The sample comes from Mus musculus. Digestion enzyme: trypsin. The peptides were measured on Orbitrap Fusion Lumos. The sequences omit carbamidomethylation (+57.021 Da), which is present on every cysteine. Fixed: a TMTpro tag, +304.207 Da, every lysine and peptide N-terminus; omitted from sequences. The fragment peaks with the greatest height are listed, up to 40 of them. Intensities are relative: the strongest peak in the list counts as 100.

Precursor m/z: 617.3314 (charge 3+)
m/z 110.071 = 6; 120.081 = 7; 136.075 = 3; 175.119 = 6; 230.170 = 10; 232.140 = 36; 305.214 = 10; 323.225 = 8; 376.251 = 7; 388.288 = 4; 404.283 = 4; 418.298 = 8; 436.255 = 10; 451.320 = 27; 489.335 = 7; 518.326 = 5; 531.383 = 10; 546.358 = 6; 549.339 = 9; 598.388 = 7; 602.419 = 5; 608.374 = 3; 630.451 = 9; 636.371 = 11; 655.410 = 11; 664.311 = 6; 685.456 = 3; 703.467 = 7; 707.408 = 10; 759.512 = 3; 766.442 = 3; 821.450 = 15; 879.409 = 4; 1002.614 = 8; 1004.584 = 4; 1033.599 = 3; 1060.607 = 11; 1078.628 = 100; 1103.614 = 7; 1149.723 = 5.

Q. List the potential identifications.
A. MLSANMDQGFK
Chance of being right: 99%

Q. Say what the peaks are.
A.
451.320,y1
821.450,b5
655.410,y3
636.371,b3
305.214,whole tag
436.255,b1
707.408,b4
549.339,b2
120.081,imm F
598.388,y2
608.374,a3
766.442,y4-17

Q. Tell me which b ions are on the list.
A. b1, b2, b3, b4 and b5.

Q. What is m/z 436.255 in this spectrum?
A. The peak at m/z 436.255 comes from b1, that is, the first residue (M), charge 1+.

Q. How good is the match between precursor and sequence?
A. That is an error of 0.0 ppm, since the calculated m/z is 617.3314.